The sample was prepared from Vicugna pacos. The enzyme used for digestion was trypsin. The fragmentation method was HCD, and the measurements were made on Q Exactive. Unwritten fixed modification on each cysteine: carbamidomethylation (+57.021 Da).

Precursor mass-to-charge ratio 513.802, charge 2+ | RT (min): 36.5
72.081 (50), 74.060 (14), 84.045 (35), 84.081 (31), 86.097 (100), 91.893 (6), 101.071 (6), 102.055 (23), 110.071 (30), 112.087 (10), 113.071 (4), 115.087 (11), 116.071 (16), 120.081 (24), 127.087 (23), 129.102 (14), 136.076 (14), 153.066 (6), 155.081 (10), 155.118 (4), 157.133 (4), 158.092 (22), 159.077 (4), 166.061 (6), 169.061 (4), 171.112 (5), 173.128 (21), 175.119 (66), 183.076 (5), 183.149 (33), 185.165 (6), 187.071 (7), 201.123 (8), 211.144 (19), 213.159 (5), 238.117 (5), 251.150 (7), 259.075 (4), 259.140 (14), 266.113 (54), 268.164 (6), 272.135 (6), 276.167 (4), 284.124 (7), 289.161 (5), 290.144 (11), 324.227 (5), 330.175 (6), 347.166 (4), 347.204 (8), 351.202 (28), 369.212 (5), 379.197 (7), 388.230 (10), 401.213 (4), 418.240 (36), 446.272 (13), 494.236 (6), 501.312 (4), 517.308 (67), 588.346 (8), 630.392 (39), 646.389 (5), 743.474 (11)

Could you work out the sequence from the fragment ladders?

With a charge of 2+, the precursor at m/z 513.802 amounts to 1025.589 Da as a neutral molecule.

The y ions, taken from the C-terminus, build up from water plus a proton (19.018):
y1 175.119: +156.101 = R
y2 276.167: +101.048 = T
y3 347.204: +71.037 = A
y4 418.240: +71.036 = A
y5 517.308: +99.068 = V
y6 630.392: +113.084 = L/I
y7 743.474: +113.082 = L/I
Intact peptide (MH+) less the final y ion: 283.12 = a gap that could be P + W

b series, N-terminal residue first, counted from a proton (1.007):
b(n) 187.071: +186.064 = a gap that could be W, or A + D, or E + G
b(n) 284.124: +97.053 = P

Partial sequence: [gap 186.064]PLLVAATR. L stands for leucine or isoleucine, which have the same mass.

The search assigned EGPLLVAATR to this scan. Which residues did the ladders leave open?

EG accounts for the 186.064 gap (calc. 186.064).
Calculated mass 1025.587 Da; observed 1025.589 Da.

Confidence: very strong
What each peak is: 72.081 -> imm(V), 74.060 -> imm(T), 84.045 -> imm(E-H2O), 86.097 -> imm(L/I), 102.055 -> a(1)+, 112.087 -> imm(R-NH3), 127.087 -> GP-CO internal, 155.081 -> GP internal, 158.092 -> y(1)-NH3+, 159.077 -> a(2)+, 169.061 -> b(2)-H2O+, 171.112 -> VA internal, 175.119 -> y(1)+, 183.149 -> PL-CO internal, 185.165 -> LV-CO internal, 187.071 -> b(2)+, 211.144 -> PL internal, 213.159 -> LV internal, 259.140 -> y(2)-NH3+, 266.113 -> b(3)-H2O+, 268.164 -> GPL internal, 276.167 -> y(2)+, 284.124 -> b(3)+, 324.227 -> PLL internal, 330.175 -> y(3)-NH3+, 347.204 -> y(3)+, 379.197 -> b(4)-H2O+, 401.213 -> y(4)-NH3+, 418.240 -> y(4)+, 517.308 -> y(5)+, 630.392 -> y(6)+, 743.474 -> y(7)+